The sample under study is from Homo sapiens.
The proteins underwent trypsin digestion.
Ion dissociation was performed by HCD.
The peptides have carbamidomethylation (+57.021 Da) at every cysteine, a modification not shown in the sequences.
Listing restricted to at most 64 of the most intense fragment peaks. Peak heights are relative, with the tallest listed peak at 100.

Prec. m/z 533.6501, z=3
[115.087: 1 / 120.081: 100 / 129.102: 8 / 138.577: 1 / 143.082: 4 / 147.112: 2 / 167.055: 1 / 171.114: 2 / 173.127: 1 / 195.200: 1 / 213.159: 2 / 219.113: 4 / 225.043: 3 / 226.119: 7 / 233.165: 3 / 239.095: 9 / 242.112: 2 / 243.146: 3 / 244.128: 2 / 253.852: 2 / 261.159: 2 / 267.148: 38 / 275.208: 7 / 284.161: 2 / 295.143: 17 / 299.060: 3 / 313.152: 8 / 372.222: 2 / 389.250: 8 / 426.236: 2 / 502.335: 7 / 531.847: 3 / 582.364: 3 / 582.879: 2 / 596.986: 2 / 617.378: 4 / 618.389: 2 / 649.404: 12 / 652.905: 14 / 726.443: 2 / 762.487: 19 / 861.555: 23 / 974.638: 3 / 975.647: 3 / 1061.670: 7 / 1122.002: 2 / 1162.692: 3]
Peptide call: FFAATSIVLFLNKK
ID confidence: 0.99
Modifications: none
Bonds covered: 11 of 13
Protein match: Guanine nucleotide-binding protein G(t) subunit alpha-2 (GNAT2, P19087)
Location: 258-271
Organism: Homo sapiens
Precursor neutral mass: 1597.928 Da
Identified fragments:
| m/z | ion |
|---|---|
| 115.087 | int AA-CO |
| 120.081 | imm. F |
| 129.102 | y(1)-H2O |
| 143.082 | int AA |
| 147.112 | y(1) |
| 213.159 | int IV |
| 219.113 | int FA |
| 226.119 | int AAT-H2O |
| 233.165 | int LF-CO |
| 243.146 | int NK |
| 244.128 | int AAT |
| 261.159 | int LF |
| 267.148 | a(2) |
| 275.208 | y(2) |
| 295.143 | b(2) |
| 372.222 | y(3)-NH3 |
| 389.250 | y(3) |
| 502.335 | y(4) |
| 617.378 | y(11)²⁺ |
| 649.404 | y(5) |
| 652.905 | y(12)²⁺ |
| 762.487 | y(6) |
| 861.555 | y(7) |
| 974.638 | y(8) |
| 975.647 | y(8) M+1 |
| 1061.670 | y(9) |